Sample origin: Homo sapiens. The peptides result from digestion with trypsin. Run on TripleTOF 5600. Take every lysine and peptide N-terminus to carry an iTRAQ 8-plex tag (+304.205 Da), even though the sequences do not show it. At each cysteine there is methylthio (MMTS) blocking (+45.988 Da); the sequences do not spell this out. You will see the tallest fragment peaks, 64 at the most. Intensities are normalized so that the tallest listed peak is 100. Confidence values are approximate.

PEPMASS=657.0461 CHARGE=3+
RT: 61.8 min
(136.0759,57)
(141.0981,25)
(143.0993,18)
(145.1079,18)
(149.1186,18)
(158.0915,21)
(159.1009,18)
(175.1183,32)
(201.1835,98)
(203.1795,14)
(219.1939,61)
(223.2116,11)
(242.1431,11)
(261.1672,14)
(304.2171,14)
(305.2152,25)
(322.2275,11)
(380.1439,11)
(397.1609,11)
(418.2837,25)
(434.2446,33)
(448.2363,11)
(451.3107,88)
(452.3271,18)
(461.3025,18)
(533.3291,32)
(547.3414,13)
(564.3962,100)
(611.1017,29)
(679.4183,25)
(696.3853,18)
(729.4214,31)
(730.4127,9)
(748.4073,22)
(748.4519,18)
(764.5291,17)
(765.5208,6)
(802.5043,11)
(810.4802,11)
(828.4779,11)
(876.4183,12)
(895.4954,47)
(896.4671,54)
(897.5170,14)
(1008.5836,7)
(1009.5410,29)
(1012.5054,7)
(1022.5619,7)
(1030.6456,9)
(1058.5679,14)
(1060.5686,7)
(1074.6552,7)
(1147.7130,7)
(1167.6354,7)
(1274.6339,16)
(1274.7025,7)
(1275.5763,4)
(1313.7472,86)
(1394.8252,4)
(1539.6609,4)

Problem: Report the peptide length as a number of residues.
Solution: The peptide has 11 residues.

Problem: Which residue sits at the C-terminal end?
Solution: Lysine (K)

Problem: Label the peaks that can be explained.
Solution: Y immonium 136.0759; cleaved tag 305.2152; y1 451.3107; b2 547.3414; y2 564.3962; b4-H2O 730.4127; b4 748.4073; y4 764.5291; b5 895.4954; y6 1074.6552; b8-H2O 1274.6339

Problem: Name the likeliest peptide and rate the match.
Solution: ELSNFYFSIIK (0.99)

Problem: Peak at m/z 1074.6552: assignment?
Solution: Peak m/z 1074.6552 -> y6: the last 6 residues (YFSIIK), charge 1+.

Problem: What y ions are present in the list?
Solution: y1, y2, y4 and y6.

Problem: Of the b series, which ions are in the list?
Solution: b2, b4 and b5.

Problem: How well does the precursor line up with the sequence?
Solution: m/z calculated: 657.0467. Resulting error: -0.9 ppm.